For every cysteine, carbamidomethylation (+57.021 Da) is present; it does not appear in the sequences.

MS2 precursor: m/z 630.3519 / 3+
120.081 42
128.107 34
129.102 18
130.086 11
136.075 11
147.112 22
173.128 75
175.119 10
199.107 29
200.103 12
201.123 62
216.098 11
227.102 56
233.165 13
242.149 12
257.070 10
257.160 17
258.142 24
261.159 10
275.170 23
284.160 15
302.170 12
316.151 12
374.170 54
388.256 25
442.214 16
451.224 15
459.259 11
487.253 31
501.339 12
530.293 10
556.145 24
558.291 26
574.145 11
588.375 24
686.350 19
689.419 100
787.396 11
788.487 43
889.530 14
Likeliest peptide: VTPEFLAQNTVTSLLQK
Confidence: 0.99
Other candidates: none close
Modifications: none; Molecular formula: C85H141N21O27; Calculated mass: 1888.0306 Da; Backbone bonds with an ion: 9 of 16; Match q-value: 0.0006; Precursor neutral mass: 1888.034 Da; Stretches of unproven order: V1-T2, P3-N9
Fragment ions: 147.112 y1; 275.170 y2; 388.256 y3; 501.339 y4; 588.375 y5; 689.419 y6; 788.487 y7; 889.530 y8; 201.123 b2; 129.102 y1-H2O; 130.086 y1-NH3; 257.160 y2-H2O; 258.142 y2-NH3; 173.128 a2; 199.107 int. TP; 200.103 int. AQ; 216.098 int. NT; 227.102 int. PE; 233.165 int. FL-CO; 242.149 int. LQ; 261.159 int. FL; 284.160 int. TVT-H2O; 302.170 int. TVT; 374.170 int. PEF; 487.253 int. PEFL; 558.291 int. PEFLA; 686.350 int. PEFLAQ; 120.081 Imm-F

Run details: Peptides were generated by digestion with trypsin. The peptide ions were fragmented by HCD; the mass spectrometer was Q Exactive.